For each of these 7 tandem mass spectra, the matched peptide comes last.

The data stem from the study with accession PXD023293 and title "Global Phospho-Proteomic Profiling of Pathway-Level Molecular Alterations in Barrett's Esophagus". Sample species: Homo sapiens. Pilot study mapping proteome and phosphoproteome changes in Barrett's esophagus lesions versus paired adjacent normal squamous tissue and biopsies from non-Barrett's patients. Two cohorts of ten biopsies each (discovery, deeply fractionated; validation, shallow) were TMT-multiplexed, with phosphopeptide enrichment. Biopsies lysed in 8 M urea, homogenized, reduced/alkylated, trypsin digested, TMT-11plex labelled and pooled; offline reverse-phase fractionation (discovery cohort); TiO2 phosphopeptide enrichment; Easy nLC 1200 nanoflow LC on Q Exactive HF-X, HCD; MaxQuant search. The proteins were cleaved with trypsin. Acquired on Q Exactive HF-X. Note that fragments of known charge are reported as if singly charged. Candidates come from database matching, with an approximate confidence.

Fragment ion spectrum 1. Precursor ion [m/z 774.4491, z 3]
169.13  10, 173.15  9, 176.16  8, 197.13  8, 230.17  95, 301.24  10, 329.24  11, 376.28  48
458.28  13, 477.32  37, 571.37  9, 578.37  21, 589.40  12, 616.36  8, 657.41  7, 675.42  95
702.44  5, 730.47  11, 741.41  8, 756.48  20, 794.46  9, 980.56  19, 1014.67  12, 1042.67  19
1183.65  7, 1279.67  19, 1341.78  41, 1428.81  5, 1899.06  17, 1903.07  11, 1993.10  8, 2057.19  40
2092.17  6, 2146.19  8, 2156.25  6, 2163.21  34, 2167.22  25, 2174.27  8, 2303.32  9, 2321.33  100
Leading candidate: (tmt)-VELNK(tmt)PSDSVGK(tmt)DVF
Certainty: almost certain, 99%
Formula: C96[13C]12H176N21[15N]3O31; Precursor mass error: +0.3 ppm; Share of listed intensity explained: 49%; Cleavages seen: 9 of 14; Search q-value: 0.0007; Protein's organism: Homo sapiens; Stretches of unproven order: N4-K5, P6-D8, G11-D13
Explained peaks:
m/z 794.46: y5
m/z 980.56: y7 +SV
m/z 1279.67: y10 +PSD
m/z 1993.10: y14
m/z 329.24: b1 +(tmt)-V
m/z 458.28: b2 +E
m/z 571.37: b3 +L
m/z 1042.67: b5 +NK(tmt)
m/z 1341.78: b8 +PSD
m/z 1428.81: b9 +S
m/z 2057.19: b13
m/z 2156.25: b14 +V
m/z 301.24: a1
m/z 1014.67: a5
m/z 2321.33: p
m/z 230.17: cleaved tag

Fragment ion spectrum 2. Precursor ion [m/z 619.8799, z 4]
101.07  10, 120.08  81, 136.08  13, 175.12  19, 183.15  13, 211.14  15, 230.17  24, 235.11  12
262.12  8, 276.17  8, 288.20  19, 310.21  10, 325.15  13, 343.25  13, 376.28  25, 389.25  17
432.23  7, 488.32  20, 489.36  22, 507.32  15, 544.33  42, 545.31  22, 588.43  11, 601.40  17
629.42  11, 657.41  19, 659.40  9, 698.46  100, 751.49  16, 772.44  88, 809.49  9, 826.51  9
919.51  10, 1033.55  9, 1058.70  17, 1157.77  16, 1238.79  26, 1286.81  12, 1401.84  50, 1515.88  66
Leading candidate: (tmt)-IK(tmt)IGSTVEDNPLYVLK(tmt)
Certainty: almost certain, 99%
Formula: C106[13C]12H197N22[15N]3O31; Precursor mass error: -0.6 ppm; Share of listed intensity explained: 31%; Cleavages seen: 10 of 15; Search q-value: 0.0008; Protein's organism: Homo sapiens; Stretches of unproven order: K2-T6, P11-L12
Explained peaks:
m/z 376.28: y1 +K(tmt)
m/z 489.36: y2 +L
m/z 588.43: y3 +V
m/z 751.49: y4 +Y
m/z 343.25: b1 +(tmt)-I
m/z 1058.70: b6
m/z 1157.77: b7 +V
m/z 1286.81: b8 +E
m/z 1401.84: b9 +D
m/z 1515.88: b10 +N
m/z 136.08: immonium Y
m/z 230.17: cleaved tag

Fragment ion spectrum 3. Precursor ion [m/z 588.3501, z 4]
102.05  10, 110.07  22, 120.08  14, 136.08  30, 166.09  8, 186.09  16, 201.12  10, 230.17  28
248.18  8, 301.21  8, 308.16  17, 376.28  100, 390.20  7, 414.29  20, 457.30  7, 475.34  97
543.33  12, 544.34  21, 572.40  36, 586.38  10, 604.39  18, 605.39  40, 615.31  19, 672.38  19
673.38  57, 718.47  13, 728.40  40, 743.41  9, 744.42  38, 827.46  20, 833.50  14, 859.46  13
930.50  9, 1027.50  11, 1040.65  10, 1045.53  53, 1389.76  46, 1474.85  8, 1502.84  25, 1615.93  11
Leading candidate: (tmt)-FLGLTERDVELLYPVK(tmt)
Certainty: highly likely, 90%
Formula: C105[13C]8H182N22[15N]2O29; Precursor mass error: -0.0 ppm; Share of listed intensity explained: 43%; Cleavages seen: 6 of 15; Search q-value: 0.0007; Protein's organism: Homo sapiens; Stretches of unproven order: F1-E10
Explained peaks:
m/z 376.28: y1 +K(tmt)
m/z 475.34: y2 +V
m/z 572.40: y3 +P
m/z 1389.76: b10
m/z 1502.84: b11 +L
m/z 1615.93: b12 +L
m/z 743.41: b11-NH3^2
m/z 1474.85: a11
m/z 102.05: immonium E
m/z 120.08: immonium F
m/z 136.08: immonium Y
m/z 230.17: cleaved tag

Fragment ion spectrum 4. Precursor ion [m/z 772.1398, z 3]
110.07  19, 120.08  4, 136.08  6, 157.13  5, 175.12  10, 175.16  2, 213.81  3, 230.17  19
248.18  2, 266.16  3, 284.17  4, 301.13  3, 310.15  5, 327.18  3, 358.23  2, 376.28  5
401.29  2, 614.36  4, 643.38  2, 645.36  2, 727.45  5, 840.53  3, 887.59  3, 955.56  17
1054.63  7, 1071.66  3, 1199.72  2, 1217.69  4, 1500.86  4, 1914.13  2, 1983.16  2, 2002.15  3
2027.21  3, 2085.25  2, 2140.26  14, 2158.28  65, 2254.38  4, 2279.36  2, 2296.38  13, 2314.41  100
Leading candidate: (tmt)-QNK(tmt)LEQVEK(tmt)ELLR
Certainty: highly likely, 90%
Formula: C94[13C]12H183N24[15N]3O29; Precursor mass error: -0.6 ppm; Share of listed intensity explained: 42%; Cleavages seen: 7 of 12; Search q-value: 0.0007; Protein's organism: Homo sapiens; Stretches of unproven order: N2-E5, V7-E8, K9-E10
Explained peaks:
m/z 175.12: y1 +R
m/z 401.29: y3 +LL
m/z 887.59: y5 +K(tmt)E
m/z 358.23: b1 +(tmt)-Q
m/z 1071.66: b5
m/z 1199.72: b6 +Q
m/z 1914.13: b10
m/z 2027.21: b11 +L
m/z 1054.63: b5-NH3
m/z 2314.41: p
m/z 230.17: cleaved tag

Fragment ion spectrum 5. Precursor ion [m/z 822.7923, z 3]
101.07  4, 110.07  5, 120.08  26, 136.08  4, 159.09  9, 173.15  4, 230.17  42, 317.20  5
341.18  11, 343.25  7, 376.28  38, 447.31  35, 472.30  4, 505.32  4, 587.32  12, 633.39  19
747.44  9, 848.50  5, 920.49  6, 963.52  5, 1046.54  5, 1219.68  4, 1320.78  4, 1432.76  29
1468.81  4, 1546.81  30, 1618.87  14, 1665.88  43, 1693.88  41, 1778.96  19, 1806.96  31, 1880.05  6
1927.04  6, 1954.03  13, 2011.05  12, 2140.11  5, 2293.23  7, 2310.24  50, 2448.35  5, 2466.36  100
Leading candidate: (tmt)-LEDMESVLK(tmt)DLTEEK(tmt)
Certainty: highly likely, 90%
Formula: C99[13C]12H187N20[15N]3O36S; Precursor mass error: +0.3 ppm; Share of listed intensity explained: 35%; Cleavages seen: 8 of 14; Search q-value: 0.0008; Protein's organism: Homo sapiens; Stretches of unproven order: M4-L8, L11-E13
Explained peaks:
m/z 376.28: y1 +K(tmt)
m/z 505.32: y2 +E
m/z 848.50: y5 +LTE
m/z 963.52: y6 +D
m/z 1320.78: y7 +K(tmt)
m/z 1880.05: y12
m/z 343.25: b1 +(tmt)-L
m/z 472.30: b2 +E
m/z 587.32: b3 +D
m/z 1618.87: b10
m/z 2466.36: p
m/z 230.17: cleaved tag

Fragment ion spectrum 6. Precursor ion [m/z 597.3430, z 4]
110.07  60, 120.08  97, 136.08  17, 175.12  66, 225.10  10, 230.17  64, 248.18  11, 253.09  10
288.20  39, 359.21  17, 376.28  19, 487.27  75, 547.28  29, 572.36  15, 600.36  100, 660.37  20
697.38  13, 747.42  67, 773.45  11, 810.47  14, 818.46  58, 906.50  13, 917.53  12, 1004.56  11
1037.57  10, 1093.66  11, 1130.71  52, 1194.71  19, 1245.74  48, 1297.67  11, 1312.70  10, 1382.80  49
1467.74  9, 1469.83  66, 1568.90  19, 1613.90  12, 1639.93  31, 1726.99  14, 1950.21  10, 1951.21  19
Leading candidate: (tmt)-EQLFAVSHDK(tmt)LLAVSDR
Certainty: almost certain, 99%
Formula: C101[13C]8H178N26[15N]2O31; Precursor mass error: +0.3 ppm; Share of listed intensity explained: 83%; Cleavages seen: 13 of 16; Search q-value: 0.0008; Protein's organism: Homo sapiens; Stretches of unproven order: A13-D16
Explained peaks:
m/z 175.12: y1 +R
m/z 547.28: y5
m/z 660.37: y6 +L
m/z 773.45: y7 +L
m/z 1130.71: y8 +K(tmt)
m/z 1245.74: y9 +D
m/z 1382.80: y10 +H
m/z 1469.83: y11 +S
m/z 1568.90: y12 +V
m/z 1639.93: y13 +A
m/z 359.21: b1 +(tmt)-E
m/z 487.27: b2 +Q
m/z 600.36: b3 +L
m/z 747.42: b4 +F
m/z 818.46: b5 +A
m/z 917.53: b6 +V
m/z 1004.56: b7 +S
m/z 1613.90: b10 +HDK(tmt)
m/z 1726.99: b11 +L
m/z 572.36: a3
m/z 225.10: int. SH
m/z 253.09: int. HD
m/z 697.38: int. SHDK(tmt)
m/z 110.07: immonium H
m/z 120.08: immonium F
m/z 230.17: cleaved tag

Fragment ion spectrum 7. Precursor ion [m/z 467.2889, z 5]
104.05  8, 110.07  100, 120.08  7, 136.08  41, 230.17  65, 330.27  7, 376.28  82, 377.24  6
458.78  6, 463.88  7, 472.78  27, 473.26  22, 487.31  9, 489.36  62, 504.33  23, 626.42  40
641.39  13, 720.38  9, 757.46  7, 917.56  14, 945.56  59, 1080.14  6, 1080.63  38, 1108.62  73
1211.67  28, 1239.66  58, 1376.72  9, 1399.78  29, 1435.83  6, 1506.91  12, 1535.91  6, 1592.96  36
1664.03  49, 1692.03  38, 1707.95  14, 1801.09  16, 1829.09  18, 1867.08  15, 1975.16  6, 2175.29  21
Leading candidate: (tmt)-FVEDTK(tmt)K(tmt)GVHQK(tmt)
Certainty: almost certain, 99%
Formula: C95[13C]16H182N22[15N]4O27; Precursor mass error: -0.2 ppm; Share of listed intensity explained: 44%; Cleavages seen: 6 of 11; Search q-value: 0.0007; Protein's organism: Homo sapiens; Stretches of unproven order: V2-D4, T5-G8
Explained peaks:
m/z 376.28: y1 +K(tmt)
m/z 504.33: y2 +Q
m/z 641.39: y3 +H
m/z 377.24: b1 +(tmt)-F
m/z 720.38: b4 +VED
m/z 1592.96: b8
m/z 1692.03: b9 +V
m/z 1829.09: b10 +H
m/z 487.31: y2-NH3
m/z 1664.03: a9
m/z 1801.09: a10
m/z 463.88: p-NH3^5
m/z 110.07: immonium H
m/z 120.08: immonium F
m/z 230.17: cleaved tag